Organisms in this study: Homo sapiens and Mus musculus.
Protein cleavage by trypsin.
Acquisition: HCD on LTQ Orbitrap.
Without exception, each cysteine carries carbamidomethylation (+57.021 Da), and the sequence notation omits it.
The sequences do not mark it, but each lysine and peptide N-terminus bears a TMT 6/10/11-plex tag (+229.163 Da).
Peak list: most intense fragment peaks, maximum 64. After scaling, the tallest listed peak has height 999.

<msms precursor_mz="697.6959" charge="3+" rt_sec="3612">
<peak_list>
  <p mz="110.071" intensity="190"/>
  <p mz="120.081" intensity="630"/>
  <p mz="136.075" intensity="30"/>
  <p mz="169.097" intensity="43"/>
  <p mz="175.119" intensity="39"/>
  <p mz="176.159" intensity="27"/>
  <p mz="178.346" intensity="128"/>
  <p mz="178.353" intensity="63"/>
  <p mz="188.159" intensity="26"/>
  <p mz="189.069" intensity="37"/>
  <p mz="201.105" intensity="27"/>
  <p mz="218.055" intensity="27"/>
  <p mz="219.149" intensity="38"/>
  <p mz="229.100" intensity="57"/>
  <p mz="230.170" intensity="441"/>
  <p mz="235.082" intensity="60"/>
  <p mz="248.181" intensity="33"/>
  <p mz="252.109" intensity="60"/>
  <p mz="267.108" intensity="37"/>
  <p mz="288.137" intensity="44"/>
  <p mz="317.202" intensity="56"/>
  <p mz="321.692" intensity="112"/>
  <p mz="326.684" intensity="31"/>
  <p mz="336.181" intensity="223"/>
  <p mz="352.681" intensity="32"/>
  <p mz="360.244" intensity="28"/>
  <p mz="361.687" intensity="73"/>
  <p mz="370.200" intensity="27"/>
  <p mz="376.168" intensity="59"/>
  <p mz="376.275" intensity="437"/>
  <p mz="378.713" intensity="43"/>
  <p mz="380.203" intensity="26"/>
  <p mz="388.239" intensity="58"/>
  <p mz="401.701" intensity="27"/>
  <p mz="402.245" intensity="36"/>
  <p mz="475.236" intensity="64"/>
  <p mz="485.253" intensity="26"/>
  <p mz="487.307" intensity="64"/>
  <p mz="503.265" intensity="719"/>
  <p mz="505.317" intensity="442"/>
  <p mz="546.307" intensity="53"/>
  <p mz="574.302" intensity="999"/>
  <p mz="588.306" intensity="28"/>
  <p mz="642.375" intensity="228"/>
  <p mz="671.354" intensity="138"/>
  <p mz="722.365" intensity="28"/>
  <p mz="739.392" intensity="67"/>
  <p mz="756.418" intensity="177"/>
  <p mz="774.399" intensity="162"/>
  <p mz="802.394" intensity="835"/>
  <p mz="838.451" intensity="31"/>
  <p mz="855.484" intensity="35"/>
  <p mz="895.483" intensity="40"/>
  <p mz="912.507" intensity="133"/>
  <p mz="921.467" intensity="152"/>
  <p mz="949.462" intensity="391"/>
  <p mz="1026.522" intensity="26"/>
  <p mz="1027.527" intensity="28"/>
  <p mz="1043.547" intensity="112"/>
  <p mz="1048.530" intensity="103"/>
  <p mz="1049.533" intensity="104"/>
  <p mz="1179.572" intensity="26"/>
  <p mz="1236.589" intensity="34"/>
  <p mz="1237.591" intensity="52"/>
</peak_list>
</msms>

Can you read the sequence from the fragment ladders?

The precursor ion at m/z 697.6959 carries charge 3+, so its neutral mass is 2090.066 Da.

y ladder as read from the C-terminus, with water plus a proton (19.018) as the base:
y1 376.275: +357.257 = K(+229.16)
y2 505.317: +129.042 = E
y3 642.375: +137.058 = H
y4 756.418: +114.043 = N
y5 855.484: +99.066 = V
y6 912.507: +57.023 = G
y7 1043.547: +131.040 = M
Final y -> MH+: 1047.53 = unidentified residues

The b ions, taken from the N-terminus, build up from a proton (1.007):
b1 317.202: +316.195 = S with the terminal +229.16
b2 388.239: +71.037 = A
b3 503.265: +115.026 = D
b4 574.302: +71.037 = A
b5 671.354: +97.052 = P
b6 802.394: +131.040 = M
b7 949.462: +147.068 = F
b8 1048.530: +99.068 = V
b9 1179.572: +131.042 = M
b10 1236.589: +57.017 = G

The matched peptide is SADAPMFVMGVNHEK, calculated mass 2090.069 Da.

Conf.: 0.99
Ions assigned: b4 574.30; b6 802.39; b3 503.27; Imm-F 120.08; y2 505.32; cleaved tag 230.17; y1 376.28; b7 949.46; y3 642.38; Imm-H 110.07; y4 756.42; a6 774.40; a7 921.47; b5 671.35; y6 912.51; y3++ 321.69; y7 1043.55; b8 M+1 1049.53; b8 1048.53; y4-NH3 739.39; int PMFV 475.24; y2-H2O 487.31; int NH 252.11; int PMF 376.17; b2 388.24; int PM 229.10; b1 317.20; a4 546.31; int VMG 288.14; int AP 169.10; y4++ 378.71; y6-NH3 895.48; int MG 189.07; int HE 267.11; y5 855.48; b10 1236.59; y7-NH3 M+1 1027.53; a2 360.24; y4-NH3++ 370.20; int PM-CO 201.11; b3-H2O 485.25; y7-NH3 1026.52; b9 1179.57